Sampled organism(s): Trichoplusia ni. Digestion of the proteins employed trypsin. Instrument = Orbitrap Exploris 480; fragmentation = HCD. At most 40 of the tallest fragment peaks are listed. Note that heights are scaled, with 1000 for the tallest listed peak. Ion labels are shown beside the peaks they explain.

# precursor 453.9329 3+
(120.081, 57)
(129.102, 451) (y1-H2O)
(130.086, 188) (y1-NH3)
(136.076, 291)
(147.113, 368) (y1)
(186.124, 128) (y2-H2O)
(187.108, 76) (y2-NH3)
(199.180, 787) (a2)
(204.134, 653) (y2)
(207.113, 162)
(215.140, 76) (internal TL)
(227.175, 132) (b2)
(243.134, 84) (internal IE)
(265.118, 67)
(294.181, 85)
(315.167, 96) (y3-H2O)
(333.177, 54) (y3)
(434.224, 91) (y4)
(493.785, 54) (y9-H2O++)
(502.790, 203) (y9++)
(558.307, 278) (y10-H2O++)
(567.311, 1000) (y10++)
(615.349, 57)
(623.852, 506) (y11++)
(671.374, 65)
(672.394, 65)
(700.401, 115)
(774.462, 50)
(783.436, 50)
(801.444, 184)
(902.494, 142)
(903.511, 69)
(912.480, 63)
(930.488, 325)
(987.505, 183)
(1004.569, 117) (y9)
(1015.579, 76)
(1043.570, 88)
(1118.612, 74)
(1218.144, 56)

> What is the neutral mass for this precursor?
Subtract 1.00728 from the m/z and multiply the result by 3: 1358.777 Da.

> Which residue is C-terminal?
Lysine, written K.

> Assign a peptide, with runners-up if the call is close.
LIETLRSITEGK (99%)